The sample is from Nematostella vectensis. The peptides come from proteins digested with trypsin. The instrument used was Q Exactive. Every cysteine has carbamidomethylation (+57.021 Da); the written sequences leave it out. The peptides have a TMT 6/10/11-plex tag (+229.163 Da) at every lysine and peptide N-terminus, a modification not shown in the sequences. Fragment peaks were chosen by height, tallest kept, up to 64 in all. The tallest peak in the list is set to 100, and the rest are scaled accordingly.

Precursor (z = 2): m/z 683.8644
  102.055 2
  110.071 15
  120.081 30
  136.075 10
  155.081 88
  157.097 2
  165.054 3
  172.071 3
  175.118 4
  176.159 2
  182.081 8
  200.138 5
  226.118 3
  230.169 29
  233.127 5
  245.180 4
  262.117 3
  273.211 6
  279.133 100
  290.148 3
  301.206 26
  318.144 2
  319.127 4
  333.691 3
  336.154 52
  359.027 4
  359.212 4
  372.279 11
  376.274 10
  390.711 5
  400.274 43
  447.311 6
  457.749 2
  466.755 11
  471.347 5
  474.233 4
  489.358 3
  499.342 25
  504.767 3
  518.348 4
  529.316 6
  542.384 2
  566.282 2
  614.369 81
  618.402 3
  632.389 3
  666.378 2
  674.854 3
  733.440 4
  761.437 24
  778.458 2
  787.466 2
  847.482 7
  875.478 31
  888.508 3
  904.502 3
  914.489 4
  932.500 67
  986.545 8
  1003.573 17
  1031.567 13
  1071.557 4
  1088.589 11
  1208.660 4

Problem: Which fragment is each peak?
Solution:
y1 +Y: 182.081
y2 +P: 279.133
y3 +G: 336.154
b1 +A: 301.206
b2 +V: 400.274
b3 +V: 499.342
b4 +D: 614.369
b5 +F: 761.437
b6 +N: 875.478
b7 +G: 932.500
b8 +V: 1031.567
b9 +G: 1088.589
y3-H2O: 318.144
b7-H2O: 914.489
b9-NH3: 1071.557
a1: 273.211
a2: 372.279
a3: 471.347
a5: 733.440
a6: 847.482
a7: 904.502
a8: 1003.573
precursor-H2O++: 674.854
int(GP): 155.081
int(GV): 157.097
int(NG): 172.071
int(FN): 262.117
imm F: 120.081
imm Y: 136.075
intact tag: 230.169

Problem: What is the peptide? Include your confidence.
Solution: AVVDFNGVGPY, secure, 99%

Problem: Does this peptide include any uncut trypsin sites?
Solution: None were missed.

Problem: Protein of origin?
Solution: Trypsin-containing gene product A (trypsin A, A0A1T4JH19), residues 111 to 121.

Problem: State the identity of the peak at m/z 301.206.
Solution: The peak at m/z 301.206 is b1: the first residue (A), charge 1+.

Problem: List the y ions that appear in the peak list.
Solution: y1, y2 and y3.